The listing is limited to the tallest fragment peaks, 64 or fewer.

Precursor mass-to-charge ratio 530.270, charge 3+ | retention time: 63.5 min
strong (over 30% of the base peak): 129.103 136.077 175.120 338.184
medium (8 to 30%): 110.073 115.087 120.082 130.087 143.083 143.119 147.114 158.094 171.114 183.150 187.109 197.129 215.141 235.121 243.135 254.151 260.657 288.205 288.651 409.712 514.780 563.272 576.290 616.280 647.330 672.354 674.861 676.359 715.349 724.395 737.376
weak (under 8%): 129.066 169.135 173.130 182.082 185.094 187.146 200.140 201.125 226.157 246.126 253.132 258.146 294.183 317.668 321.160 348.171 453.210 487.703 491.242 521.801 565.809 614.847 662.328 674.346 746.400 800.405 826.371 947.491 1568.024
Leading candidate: [+57.0215]-VPHNAAVQVYDYR (confidence 0.40); alternatively VPH[+57.0215]NAAVQVYDYR (confidence 0.30)
Same sequence; the site is what is uncertain.
Precursor neutral mass: 1587.788 Da
Peak identities (top candidate): H immonium 110.073, int AA-CO 115.087, a1 129.103, Y immonium 136.077, int AA 143.083, int AV-CO 143.119, y1-NH3 158.094, int AV 171.114, y1 175.120, a2 226.157, int PH 235.121, b4++ 253.132, b2 254.151, b5++ 288.651, y2-NH3 321.160, y2 338.184, y3 453.210, int PHNAA 491.242, b5 576.290, y4 616.280, b6 647.330, y5 715.349, b7 746.400, y6-NH3 826.371

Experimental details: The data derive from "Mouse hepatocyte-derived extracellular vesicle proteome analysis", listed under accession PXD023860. Sample from Mus musculus. Sample conditions: strain: AML12; material: extracellular vesicles from hepatocyte conditioned medium; genotype: wild type; medium: serum-free medium; time: 48 h conditioning; extract: ultracentrifugation EV pellet. The proteins had been digested by trypsin. Instrument | Q Exactive.